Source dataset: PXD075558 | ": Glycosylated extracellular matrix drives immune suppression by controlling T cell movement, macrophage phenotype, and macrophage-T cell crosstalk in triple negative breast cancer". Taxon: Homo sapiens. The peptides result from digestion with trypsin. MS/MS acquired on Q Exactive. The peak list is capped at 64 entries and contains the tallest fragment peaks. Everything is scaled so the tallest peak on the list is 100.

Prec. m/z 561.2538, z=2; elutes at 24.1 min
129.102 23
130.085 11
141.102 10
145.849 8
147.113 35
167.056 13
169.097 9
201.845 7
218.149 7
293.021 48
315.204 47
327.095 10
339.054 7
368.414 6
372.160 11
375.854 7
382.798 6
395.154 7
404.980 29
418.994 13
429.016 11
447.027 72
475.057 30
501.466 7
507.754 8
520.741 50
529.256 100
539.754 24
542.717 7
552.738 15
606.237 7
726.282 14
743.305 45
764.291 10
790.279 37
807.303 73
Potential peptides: {"(+43.01)-RGDM(+15.99)SSNPAK": "75%"}
What each peak is: 129.102: y1-H2O; 130.085: y1-NH3; 147.113: y1; 218.149: y2; 315.204: y3; 372.160: b3; 395.154: b7-H2O^2; 529.256: p-CH4SO^2; 552.738: p-NH3^2; 606.237: b5; 743.305: b7-CH4SO; 790.279: b7-NH3; 807.303: b7